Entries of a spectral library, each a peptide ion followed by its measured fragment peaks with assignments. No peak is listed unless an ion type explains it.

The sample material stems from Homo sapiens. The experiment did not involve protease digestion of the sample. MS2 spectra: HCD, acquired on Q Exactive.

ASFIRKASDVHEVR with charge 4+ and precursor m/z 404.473
159.076 <18> b2
175.119 <18> y1
237.135 <16> internal VH
270.648 <88> y4^2+
274.187 <31> y2
320.182 <73> y5^2+
437.249 <20> y11^3+
486.272 <68> y12^3+
515.283 <100> y13^3+
540.289 <46> y4
557.314 <8> b5-H2O
639.358 <10> y5
655.370 <13> y11^2+
Match probability: 99%